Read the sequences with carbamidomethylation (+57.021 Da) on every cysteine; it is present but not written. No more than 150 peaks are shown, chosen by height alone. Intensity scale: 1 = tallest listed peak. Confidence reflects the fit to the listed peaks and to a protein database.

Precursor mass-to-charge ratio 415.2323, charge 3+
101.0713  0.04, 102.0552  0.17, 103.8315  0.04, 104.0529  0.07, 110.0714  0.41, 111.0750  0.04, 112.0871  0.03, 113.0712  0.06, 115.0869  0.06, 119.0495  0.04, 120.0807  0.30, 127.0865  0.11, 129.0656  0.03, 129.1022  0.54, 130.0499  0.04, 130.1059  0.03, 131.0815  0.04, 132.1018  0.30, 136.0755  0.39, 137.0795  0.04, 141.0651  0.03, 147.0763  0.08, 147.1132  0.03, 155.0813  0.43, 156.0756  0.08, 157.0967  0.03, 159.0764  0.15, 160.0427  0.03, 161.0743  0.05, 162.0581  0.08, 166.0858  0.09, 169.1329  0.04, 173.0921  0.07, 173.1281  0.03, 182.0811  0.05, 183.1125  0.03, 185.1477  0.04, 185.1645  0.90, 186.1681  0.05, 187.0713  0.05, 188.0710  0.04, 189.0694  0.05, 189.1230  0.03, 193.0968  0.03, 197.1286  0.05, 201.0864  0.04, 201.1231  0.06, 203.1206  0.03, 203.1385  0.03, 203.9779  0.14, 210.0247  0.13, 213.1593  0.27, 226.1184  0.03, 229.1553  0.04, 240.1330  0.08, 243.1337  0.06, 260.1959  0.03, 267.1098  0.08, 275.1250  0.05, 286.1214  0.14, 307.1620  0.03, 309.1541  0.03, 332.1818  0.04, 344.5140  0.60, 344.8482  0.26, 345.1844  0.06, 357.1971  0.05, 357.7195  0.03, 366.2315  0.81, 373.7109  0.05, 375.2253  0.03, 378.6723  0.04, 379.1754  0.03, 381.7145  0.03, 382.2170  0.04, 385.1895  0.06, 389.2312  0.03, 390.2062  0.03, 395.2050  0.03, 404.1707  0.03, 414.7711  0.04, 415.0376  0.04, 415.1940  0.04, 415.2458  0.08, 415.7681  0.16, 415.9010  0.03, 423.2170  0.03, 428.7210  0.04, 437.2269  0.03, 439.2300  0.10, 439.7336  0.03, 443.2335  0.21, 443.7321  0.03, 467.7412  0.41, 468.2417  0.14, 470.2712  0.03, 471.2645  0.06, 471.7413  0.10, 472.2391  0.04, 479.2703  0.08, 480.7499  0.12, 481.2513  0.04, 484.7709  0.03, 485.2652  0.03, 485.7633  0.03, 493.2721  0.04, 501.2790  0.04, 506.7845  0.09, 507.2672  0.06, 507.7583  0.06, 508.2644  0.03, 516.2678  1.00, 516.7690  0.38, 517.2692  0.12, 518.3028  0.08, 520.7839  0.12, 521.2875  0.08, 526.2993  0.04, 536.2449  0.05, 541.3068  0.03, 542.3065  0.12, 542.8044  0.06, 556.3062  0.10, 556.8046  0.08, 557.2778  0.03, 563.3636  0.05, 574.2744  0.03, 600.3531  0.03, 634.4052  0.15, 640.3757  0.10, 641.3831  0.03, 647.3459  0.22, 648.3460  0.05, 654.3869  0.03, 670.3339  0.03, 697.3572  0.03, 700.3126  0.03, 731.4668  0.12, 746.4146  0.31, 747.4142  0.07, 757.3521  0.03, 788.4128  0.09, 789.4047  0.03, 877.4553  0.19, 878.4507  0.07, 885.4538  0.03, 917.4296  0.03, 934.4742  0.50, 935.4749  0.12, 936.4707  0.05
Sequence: VLPGMVERSKGA (confidence 99%)
Mods: none | Chemical formula: C53H94N16O16S | Precursor mass error: -0.3 ppm | Cleavages seen: 8 of 11 | Precursor neutral mass: 1242.675 Da | Peptide ends: one end was not made by the enzyme | Stretches of unproven order: V1-L2, R8-S9, G11-A12
What each peak is: 147.0763 -> y2+ +GA | 518.3028 -> y5+ +RSK | 647.3459 -> y6+ +E | 746.4146 -> y7+ +V | 373.7109 -> y7++ | 877.4553 -> y8+ +M | 439.2300 -> y8++ | 934.4742 -> y9+ +G | 467.7412 -> y9++ | 516.2678 -> y10++ +P | 344.5140 -> y10+++ | 213.1593 -> b2+ +VL | 485.2652 -> b9++ | 129.0656 -> y2-H2O+ | 173.0921 -> y4-NH3++ | 501.2790 -> y5-NH3+ | 507.2672 -> y10-H2O++ | 507.7583 -> y10-NH3++ | 185.1645 -> a2+ | 286.1214 -> internal-PGM | 385.1895 -> internal-PGMV | 670.3339 -> internal-PGMVER | 102.0552 -> immonium E | 104.0529 -> immonium M | 112.0871 -> immonium R-NH3 | 186.1681 -> a2+ M+1 | 344.8482 -> y10+++ M+1 | 345.1844 -> y10+++ M+2 | 439.7336 -> y8++ M+1 | 468.2417 -> y9++ M+1 | 485.7633 -> b9++ M+1 | 508.2644 -> y10-NH3++ M+1 | 516.7690 -> y10++ M+1 | 517.2692 -> y10++ M+2 | 648.3460 -> y6+ M+1 | 747.4142 -> y7+ M+1 | 878.4507 -> y8+ M+1 | 935.4749 -> y9+ M+1 | 936.4707 -> y9+ M+2

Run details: Sample from Homo sapiens. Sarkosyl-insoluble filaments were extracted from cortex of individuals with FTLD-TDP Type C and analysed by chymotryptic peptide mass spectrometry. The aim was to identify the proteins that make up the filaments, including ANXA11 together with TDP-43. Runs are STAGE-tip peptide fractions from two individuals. The sample: material: prefrontal cortex, sarkosyl-insoluble filament extract; clinical group: FTLD-TDP type C; extract: sarkosyl-insoluble, chymotrypsin digest; fraction: 1. Digestion was done with chymotrypsin. Setup: Q Exactive Plus, HCD.